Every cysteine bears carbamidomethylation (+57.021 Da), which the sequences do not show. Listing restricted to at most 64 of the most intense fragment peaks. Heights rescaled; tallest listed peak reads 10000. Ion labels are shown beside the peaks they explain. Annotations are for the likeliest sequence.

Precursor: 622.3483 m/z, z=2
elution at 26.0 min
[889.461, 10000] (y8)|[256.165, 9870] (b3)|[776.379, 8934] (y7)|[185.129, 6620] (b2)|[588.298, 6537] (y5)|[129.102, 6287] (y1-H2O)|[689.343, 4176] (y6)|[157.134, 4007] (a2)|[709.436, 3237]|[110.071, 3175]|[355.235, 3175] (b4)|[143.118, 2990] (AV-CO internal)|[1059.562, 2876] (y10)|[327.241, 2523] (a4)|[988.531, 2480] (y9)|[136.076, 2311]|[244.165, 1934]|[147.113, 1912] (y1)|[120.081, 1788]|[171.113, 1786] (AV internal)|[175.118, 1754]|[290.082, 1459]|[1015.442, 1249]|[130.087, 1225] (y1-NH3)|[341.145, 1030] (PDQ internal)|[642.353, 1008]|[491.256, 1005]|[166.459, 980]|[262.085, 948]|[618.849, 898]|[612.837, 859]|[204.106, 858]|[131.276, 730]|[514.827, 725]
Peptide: ALAVISTPDQTK (99%)
Mods: none
Precursor mass error: +0.1 ppm
Bonds covered: 7 of 11
Protein match: E3 ubiquitin-protein ligase TRAF7 (TRAF7, Q6Q0C0)
Position in protein: 604-615
Protein's organism: Homo sapiens
Observed mass: 1242.682 Da
Termini: one end was not made by the enzyme
Order not fixed by the main ion series: A1-L2, P8-T11

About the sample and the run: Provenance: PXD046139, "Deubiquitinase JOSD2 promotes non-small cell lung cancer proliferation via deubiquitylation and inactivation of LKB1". Derived from Homo sapiens. Conditions of this sample: material: cell lysate affinity pull-down. Protein cleavage by trypsin. Peptides were fragmented with HCD and the spectra were recorded on Q Exactive Plus.